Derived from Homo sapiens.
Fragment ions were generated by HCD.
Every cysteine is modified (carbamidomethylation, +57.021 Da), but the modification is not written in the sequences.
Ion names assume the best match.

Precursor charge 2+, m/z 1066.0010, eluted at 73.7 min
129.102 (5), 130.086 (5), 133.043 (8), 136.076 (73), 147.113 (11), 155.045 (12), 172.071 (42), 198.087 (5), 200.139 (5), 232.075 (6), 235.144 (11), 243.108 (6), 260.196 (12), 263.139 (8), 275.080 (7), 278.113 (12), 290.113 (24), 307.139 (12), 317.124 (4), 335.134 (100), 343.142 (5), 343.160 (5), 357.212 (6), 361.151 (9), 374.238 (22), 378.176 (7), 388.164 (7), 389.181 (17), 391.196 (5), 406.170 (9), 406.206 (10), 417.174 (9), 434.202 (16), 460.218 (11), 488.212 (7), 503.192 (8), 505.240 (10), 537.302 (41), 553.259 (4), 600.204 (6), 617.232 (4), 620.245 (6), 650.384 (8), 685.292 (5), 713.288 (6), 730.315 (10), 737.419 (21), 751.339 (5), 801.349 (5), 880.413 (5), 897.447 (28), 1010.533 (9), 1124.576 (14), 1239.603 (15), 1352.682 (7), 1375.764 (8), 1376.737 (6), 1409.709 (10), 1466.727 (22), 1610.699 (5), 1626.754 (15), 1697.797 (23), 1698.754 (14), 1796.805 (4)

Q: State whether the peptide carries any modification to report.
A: No, nothing to report.

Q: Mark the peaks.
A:
mz,ion
129.102,y(1)-H2O
130.086,y(1)-NH3
133.043,Imm-C(cam)
136.076,Imm-Y
147.113,y(1)
155.045,b(2)-NH3
172.071,b(2)
232.075,internal AC
235.144,internal YV-CO
260.196,y(2)
263.139,internal YV
275.080,internal CGG
278.113,internal NY
307.139,a(3)
317.124,b(3)-H2O
335.134,b(3)
343.142,internal ICS-H2O
343.160,internal LDN
357.212,y(3)-NH3
361.151,internal ICS
374.238,y(3)
388.164,internal NIC
391.196,internal IYN
406.206,a(4)
417.174,b(4)-NH3
434.202,b(4)
488.212,b(5)-NH3
503.192,internal DNIC
505.240,b(5)
537.302,y(4)
650.384,y(5)
737.419,y(6)
897.447,y(7)
1010.533,y(8)
1124.576,y(9)
1239.603,y(10)
1352.682,y(11)
1409.709,y(12)
1466.727,y(13)
1626.754,y(14)
1697.797,y(15)

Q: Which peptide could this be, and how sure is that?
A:
- GNYVACGGLDNICSIYNLK (firm, 99%)